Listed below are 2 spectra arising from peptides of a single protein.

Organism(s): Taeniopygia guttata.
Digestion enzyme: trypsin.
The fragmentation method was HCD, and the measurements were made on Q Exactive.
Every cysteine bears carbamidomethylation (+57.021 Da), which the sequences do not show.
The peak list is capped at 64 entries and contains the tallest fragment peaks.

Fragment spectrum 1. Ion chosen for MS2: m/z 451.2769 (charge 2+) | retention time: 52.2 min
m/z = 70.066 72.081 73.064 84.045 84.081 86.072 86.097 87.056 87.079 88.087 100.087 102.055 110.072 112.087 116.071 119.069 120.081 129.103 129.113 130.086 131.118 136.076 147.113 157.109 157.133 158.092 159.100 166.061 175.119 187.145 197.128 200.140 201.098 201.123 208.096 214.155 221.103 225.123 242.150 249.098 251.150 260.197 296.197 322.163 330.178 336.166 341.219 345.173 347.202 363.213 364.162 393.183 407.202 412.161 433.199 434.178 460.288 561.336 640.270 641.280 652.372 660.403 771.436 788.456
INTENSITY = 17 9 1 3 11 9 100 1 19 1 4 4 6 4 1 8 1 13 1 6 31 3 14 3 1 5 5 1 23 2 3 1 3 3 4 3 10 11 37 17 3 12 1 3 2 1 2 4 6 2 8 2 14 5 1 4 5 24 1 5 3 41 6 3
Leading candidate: LQVTLATR (very high, 99%)
Ion assignments: V immonium 72.08, Q-NH3 immonium 84.05, L/I immonium 86.10, R-NH3 immonium 112.09, R immonium 129.11, y1-H2O 157.11, y1-NH3 158.09, y1 175.12, internal-VT 201.12, a2 214.16, b2-NH3 225.12, b2 242.15, y3-NH3 330.18, b3 341.22, y3 347.20, y4 460.29, y5 561.34, y6 660.40, y7-NH3 771.44, y7 788.46

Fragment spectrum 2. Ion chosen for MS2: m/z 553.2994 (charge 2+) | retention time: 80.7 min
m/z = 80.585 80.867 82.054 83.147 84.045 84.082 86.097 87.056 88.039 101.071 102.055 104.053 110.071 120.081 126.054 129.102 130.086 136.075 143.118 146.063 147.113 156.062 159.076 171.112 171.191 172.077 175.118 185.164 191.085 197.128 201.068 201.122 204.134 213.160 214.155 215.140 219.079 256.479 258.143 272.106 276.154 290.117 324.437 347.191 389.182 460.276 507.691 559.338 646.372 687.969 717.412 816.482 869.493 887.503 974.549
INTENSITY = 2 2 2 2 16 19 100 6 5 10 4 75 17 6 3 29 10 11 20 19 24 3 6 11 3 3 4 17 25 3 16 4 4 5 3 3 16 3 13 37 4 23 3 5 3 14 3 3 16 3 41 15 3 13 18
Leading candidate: MSAVASVLAEK (very high, 99%)
Ion assignments: E-H2O immonium 84.05, K-NH3 immonium 84.08, L/I immonium 86.10, E immonium 102.06, M immonium 104.05, y1-H2O 129.10, y1-NH3 130.09, internal-AV-CO 143.12, y1 147.11, internal-SA 159.08, internal-AV 171.11, internal-VL-CO 185.16, a2 191.09, b2-H2O 201.07, internal-VL 213.16, b2 219.08, y2-H2O 258.14, b3-H2O 272.11, y2 276.15, b3 290.12, y3 347.19, b4 389.18, y4 460.28, y5 559.34, y6 646.37, y7 717.41, y8 816.48, y9-H2O 869.49, y9 887.50, y10 974.55

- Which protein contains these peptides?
  Hemoglobin alpha, subunit D (HBAD, B5FXM1).

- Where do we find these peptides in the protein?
  LQVTLATR (105-112), MSAVASVLAEK (129-139).

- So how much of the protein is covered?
  Coverage 13% (19/141 residues).